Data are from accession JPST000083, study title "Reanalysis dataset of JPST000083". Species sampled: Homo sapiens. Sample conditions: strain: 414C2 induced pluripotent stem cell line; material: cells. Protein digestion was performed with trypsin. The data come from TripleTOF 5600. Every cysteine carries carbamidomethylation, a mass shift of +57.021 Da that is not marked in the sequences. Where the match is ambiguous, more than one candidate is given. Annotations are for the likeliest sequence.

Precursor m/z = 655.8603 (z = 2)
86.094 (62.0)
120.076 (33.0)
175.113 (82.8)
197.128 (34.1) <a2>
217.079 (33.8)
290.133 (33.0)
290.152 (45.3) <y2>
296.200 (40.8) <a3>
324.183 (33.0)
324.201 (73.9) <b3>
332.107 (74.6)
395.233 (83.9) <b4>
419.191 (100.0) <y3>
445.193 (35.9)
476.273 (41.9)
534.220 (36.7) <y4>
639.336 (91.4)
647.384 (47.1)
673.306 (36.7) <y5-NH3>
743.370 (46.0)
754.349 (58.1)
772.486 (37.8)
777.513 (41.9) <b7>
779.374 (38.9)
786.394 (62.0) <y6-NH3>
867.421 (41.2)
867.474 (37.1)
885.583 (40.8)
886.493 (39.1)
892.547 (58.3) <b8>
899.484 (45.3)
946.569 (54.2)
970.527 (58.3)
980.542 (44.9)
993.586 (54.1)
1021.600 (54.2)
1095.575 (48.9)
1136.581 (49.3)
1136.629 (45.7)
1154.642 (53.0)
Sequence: [Gln->pyro-Glu]-QLVALLRDEDR
Confidence: 0.90
Modified residues: cyclisation to pyroglutamate on the N-terminus | Monoisotopic mass: 1309.6990 Da | Share of listed intensity explained: 30% | Backbone bonds with an ion: 5 of 10 | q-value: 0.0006 | Order taken from the database: Q1-V3, L5-R7, D10-R11